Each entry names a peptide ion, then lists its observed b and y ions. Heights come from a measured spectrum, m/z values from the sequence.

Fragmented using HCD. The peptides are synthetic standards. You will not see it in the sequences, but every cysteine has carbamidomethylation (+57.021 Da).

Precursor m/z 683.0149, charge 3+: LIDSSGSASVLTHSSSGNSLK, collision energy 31
1531.7711 = 2% [y16+]; 1387.7175 = 7% [y14+]; 1316.6804 = 13% [y13+]; 1229.6484 = 9% [y12+];
1131.5892 = 34% [b12+]; 1130.5801 = 55% [y11+]; 1017.4960 = 47% [y10+]; 967.4767 = 13% [y20++];
917.4575 = 19% [b10+]; 916.4483 = 45% [y9+]; 910.9347 = 100% [y19++]; 894.4240 = 4% [b19++];
853.4212 = 41% [y18++]; 818.3890 = 2% [b9+]; 809.9052 = 29% [y17++]; 779.3893 = 37% [y8+];
766.3892 = 29% [y16++]; 737.8784 = 11% [y15++]; 694.3624 = 17% [y14++]; 692.3574 = 14% [y7+];
658.8439 = 14% [y13++]; 615.3279 = 8% [y12++]; 605.3253 = 7% [y6+]; 573.2878 = 3% [b6+];
565.7936 = 11% [y11++]; 509.2516 = 5% [y10++]; 458.7278 = 7% [y9++]; 429.2344 = 4% [b4+];
347.2289 = 8% [y3+]; 342.2024 = 21% [b3+]; 260.1969 = 8% [y2+]; 227.1754 = 50% [b2+];
147.1128 = 21% [y1+]

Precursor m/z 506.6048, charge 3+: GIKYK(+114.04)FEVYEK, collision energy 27
1219.5994 = 1% [y8+]; 1079.5884 = 1% [b8+]; 980.5200 = 2% [b7+]; 851.4774 = 3% [b6+];
814.3981 = 33% [y6+]; 730.8928 = 2% [y10++]; 704.4090 = 9% [b5+]; 674.3508 = 100% [y9++];
667.3297 = 27% [y5+]; 621.8295 = 1% [b9++]; 610.3033 = 11% [y8++]; 540.2979 = 6% [b8++];
538.2871 = 29% [y4+]; 528.7717 = 4% [y7++]; 490.7636 = 3% [b7++]; 462.2711 = 8% [b4+];
439.2187 = 21% [y3+]; 426.2423 = 3% [b6++]; 407.7027 = 4% [y6++]; 352.7081 = 10% [b5++];
299.2078 = 2% [b3+]; 276.1554 = 8% [y2+]; 171.1128 = 10% [b2+]; 147.1128 = 10% [y1+]

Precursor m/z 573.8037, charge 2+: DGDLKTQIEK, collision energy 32
1000.4946 = 11% [b9+]; 974.5517 = 5% [y8+]; 871.4520 = 20% [b8+]; 859.5247 = 21% [y7+];
758.3679 = 35% [b7+]; 746.4407 = 63% [y6+]; 630.3093 = 11% [b6+]; 618.3457 = 81% [y5+];
529.2617 = 7% [b5+]; 517.2980 = 10% [y4+]; 516.2902 = 81% [y9++]; 487.7795 = 19% [y8++];
430.2660 = 60% [y7++]; 401.1667 = 14% [b4+]; 389.2395 = 19% [y3+]; 379.6876 = 5% [b7++];
373.7240 = 10% [y6++]; 288.0826 = 100% [b3+]; 276.1554 = 42% [y2+]; 173.0557 = 22% [b2+];
147.1128 = 64% [y1+]